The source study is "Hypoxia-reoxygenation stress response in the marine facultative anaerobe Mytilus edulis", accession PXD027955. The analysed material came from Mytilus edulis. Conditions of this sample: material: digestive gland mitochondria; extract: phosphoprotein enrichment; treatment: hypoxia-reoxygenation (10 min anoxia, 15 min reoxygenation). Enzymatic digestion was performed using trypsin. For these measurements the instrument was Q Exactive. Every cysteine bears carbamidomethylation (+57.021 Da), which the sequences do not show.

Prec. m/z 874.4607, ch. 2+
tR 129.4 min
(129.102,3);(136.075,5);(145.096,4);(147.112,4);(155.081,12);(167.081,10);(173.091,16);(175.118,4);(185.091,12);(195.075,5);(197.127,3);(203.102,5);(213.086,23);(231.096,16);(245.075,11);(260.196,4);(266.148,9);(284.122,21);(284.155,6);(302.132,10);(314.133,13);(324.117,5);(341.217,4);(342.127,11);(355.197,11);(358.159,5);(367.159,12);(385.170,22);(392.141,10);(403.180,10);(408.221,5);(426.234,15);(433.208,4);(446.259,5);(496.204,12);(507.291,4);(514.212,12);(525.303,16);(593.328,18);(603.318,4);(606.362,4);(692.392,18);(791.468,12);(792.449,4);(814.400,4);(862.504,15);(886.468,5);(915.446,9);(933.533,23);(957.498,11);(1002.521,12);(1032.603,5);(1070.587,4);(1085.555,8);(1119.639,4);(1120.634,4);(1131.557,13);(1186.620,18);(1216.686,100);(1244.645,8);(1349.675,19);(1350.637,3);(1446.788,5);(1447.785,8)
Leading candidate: ATETEPSVAAVVFDAIK
Conf.: 0.99
Error: +1.6 ppm
Share of listed intensity explained: 65%
Bond coverage: 14 of 16
From protein: SLK (MEDL_49682, A0A8S3U181)
Taxon: Mytilus edulis
Residues whose order the peaks leave open: A1-T2, D14-A15
Assignments:
y1-H2O	129.10
a2	145.10
y1	147.11
b2-H2O	155.08
internal-PS-H2O	167.08
b2	173.09
internal-PS	185.09
internal-TE-CO	203.10
internal-TE-H2O	213.09
internal-TE	231.10
y2	260.20
b3-H2O	284.12
b3	302.13
internal-EPS	314.13
internal-VAAV	341.22
internal-PSVA	355.20
b4-H2O	385.17
b4	403.18
internal-PSVAA	426.23
internal-VFDA	433.21
y4	446.26
b5-H2O	514.21
internal-PSVAAV	525.30
y5	593.33
y6	692.39
y7	791.47
y8	862.50
y9	933.53
y10	1032.60
y11	1119.64
y11 M+1	1120.63
y12	1216.69
y14	1446.79